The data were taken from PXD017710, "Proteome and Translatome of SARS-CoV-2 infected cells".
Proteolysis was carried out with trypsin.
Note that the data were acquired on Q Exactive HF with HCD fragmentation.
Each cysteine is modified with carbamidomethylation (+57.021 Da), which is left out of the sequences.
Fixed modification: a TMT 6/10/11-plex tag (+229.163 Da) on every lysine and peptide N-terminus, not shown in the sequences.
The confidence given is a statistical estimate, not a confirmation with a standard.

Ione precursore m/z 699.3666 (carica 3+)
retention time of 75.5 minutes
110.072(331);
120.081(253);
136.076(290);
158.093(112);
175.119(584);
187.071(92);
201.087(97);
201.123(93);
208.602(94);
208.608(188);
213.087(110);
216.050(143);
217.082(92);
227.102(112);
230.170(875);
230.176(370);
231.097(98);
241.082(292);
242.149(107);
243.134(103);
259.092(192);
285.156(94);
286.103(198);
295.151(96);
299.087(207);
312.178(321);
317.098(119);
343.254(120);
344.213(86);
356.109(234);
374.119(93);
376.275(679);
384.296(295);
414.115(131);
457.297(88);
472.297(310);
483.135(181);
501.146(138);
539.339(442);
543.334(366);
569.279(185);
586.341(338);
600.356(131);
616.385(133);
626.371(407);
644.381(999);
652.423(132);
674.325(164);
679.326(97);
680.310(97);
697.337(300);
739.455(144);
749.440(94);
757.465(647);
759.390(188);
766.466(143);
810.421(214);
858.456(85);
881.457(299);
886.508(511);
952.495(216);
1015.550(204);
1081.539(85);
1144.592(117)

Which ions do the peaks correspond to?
{"175.12": "y1+", "312.18": "y2+", "569.28": "y4+", "697.34": "y5+", "810.42": "y6+", "881.46": "y7+", "952.50": "y8+", "1081.54": "y9+", "343.25": "b1+", "472.30": "b2+", "543.33": "b3+", "644.38": "b4+", "757.47": "b5+", "886.51": "b6+", "1015.55": "b7+", "1144.59": "b8+", "158.09": "y1-NH3+", "295.15": "y2-NH3+", "679.33": "y5-H2O+", "680.31": "y5-NH3+", "626.37": "b4-H2O+", "739.46": "b5-H2O+", "616.39": "a4+", "201.09": "internal-EA", "231.10": "internal-Q(deam)E-CO", "241.08": "internal-Q(deam)E-H2O", "242.15": "internal-IQ", "243.13": "internal-LQ(deam)", "259.09": "internal-Q(deam)E", "110.07": "H immonium", "230.17": "cleaved tag"}

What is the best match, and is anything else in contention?
LEATLQ(deam)EEAAIQQEHR
Conf.: 99%

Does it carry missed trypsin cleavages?
Missed cleavages: none.

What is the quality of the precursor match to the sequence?
The m/z calculates to 699.3656, so the error is +1.5 ppm.

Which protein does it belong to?
Mitochondrial proton/calcium exchanger protein (LETM1, O95202), residues 466 to 481.